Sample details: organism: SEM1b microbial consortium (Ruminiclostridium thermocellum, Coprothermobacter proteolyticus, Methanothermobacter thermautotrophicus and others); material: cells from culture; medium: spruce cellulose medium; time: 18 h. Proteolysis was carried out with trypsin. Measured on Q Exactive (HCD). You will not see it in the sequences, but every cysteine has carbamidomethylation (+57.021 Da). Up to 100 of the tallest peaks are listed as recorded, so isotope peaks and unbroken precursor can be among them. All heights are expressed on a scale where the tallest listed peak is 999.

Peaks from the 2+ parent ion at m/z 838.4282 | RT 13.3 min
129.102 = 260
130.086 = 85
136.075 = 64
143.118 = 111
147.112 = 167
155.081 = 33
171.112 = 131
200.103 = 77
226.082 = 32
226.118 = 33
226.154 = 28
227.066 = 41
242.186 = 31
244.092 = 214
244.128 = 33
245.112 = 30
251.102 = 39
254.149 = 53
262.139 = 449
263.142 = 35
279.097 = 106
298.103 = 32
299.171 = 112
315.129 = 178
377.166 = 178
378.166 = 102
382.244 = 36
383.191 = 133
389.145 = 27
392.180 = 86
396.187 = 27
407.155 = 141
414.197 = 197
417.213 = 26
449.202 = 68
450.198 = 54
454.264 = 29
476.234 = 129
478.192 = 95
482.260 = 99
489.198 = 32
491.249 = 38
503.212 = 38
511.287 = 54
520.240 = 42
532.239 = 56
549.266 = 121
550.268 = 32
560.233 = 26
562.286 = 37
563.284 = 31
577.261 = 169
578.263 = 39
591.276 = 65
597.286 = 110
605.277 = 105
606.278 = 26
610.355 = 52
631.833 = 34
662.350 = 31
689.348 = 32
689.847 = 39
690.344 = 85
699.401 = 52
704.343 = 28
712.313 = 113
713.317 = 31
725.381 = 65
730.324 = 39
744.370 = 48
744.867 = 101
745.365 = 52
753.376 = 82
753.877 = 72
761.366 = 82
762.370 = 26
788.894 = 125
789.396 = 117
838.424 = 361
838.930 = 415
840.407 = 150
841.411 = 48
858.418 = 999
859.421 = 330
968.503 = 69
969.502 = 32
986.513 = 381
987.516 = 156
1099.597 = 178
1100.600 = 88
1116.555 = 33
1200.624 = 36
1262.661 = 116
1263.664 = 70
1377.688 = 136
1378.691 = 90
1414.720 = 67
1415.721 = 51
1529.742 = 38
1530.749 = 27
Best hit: VAQDYIKPGVEVDDK (confidence 0.99)
Monoisotopic mass: 1674.8465 Da
From protein: F420-non-reducing hydrogenase subunit A (mvhA, Q50783)
Protein positions: 413-427
Protein's organism: Methanothermobacter thermautotrophicus
Residues whose order the peaks leave open: none
Assigned peaks:
  858.418 y8
  262.139 y2
  838.930 precursor++ M+1
  986.513 y9
  838.424 precursor++
  859.421 y8 M+1
  129.102 y1-H2O
  244.092 internal QD
  414.197 b4
  315.129 internal AQD
  1099.597 y10
  377.166 y3
  577.261 b5
  147.112 y1
  987.516 y9 M+1
  840.407 y8-H2O
  407.155 internal QDY
  1377.688 y12
  383.191 internal PGVE
  171.112 b2
  476.234 y4
  788.894 y14++
  549.266 a5
  789.396 y14++ M+1
  1262.661 y11
  299.171 b3
  143.118 a2
  597.286 internal PGVEVD
  279.097 internal DY
  605.277 y5
  744.867 y13-NH3++
  482.260 internal PGVEV
  478.192 internal AQDY
  1378.691 y12 M+1
  1100.600 y10 M+1
  392.180 internal DYI
  130.086 y1-NH3
  690.344 b6
  761.366 y7
  753.376 y13++
  200.103 internal AQ
  753.877 y13++ M+1
  1263.664 y11 M+1
  968.503 y9-H2O
  1414.720 b13
  136.075 imm. Y
  254.149 internal PGV
  745.365 y13-NH3++ M+1
  1415.721 b13 M+1
  841.411 y8-H2O M+1
  744.370 y13-H2O++
  520.240 internal QDYI
  578.263 b5 M+1
  689.847 y12++ M+1
  251.102 internal DY-CO
  1529.742 b14
  1200.624 b11
  382.244 internal KPGV
  263.142 y2 M+1
  631.833 y11++
  155.081 internal PG
  244.128 y2-H2O
  550.268 a5 M+1
  969.502 y9-H2O M+1
  689.348 y12++
  242.186 internal IK
  662.350 a6
  245.112 y2-NH3
  704.343 y6
  226.154 internal KP
  1530.749 b14 M+1
  396.187 b4-H2O
  606.278 y5 M+1
  560.233 b5-NH3
  762.370 y7 M+1